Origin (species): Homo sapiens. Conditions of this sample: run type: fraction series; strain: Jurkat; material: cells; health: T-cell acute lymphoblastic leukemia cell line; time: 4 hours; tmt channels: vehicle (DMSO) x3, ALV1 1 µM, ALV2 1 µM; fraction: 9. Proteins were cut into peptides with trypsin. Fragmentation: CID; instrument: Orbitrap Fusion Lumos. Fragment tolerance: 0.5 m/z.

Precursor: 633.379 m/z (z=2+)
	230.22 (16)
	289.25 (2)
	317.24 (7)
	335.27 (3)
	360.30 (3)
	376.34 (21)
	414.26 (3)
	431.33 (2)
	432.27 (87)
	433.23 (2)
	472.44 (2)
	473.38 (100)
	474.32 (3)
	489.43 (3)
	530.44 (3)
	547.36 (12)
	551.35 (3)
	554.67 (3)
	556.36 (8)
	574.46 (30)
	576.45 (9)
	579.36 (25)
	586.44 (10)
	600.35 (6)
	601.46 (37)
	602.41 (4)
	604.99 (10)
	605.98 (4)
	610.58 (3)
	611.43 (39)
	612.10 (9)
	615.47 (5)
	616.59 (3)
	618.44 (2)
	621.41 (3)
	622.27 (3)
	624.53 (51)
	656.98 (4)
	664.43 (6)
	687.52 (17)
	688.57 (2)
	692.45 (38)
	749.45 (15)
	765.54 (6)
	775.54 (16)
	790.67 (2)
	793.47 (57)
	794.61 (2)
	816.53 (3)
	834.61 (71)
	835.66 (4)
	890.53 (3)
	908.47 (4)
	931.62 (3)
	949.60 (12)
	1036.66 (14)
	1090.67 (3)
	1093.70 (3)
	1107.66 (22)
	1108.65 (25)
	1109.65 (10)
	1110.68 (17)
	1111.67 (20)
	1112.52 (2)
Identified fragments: 473.38: y2, 432.27: b2, 834.61: y5, 793.47: b5, 624.53: precursor-H2O 2+, 692.45: b4, 574.46: y3, 579.36: b3, 376.34: y1, 687.52: y4, 775.54: b5-H2O, 949.60: y6, 556.36: y3-H2O, 317.24: b1, 664.43: a4, 765.54: a5, 835.66: y5 isotope, 414.26: b2-H2O, 551.35: a3, 931.62: y6-H2O, 890.53: b6, 474.32: y2 isotope, 816.53: y5-H2O, 433.23: b2 isotope, 289.25: a1, 688.57: y4 isotope, 794.61: b5 isotope
Best match: (tmt)-SDFLTPK(tmt) [0.99]
Modified residues: a TMT 6/10/11-plex tag on the N-terminus and a TMT 6/10/11-plex tag on K7
Elemental formula: C53[13C]8H98N10[15N]2O16
Bonds covered: 6 of 6
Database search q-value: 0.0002
Protein match: DNA/RNA-binding protein KIN17 (KIN, O60870)
Residues: 4-10
Organism: Homo sapiens
Observed mass: 1264.743 Da
Order not shown by the fragments: none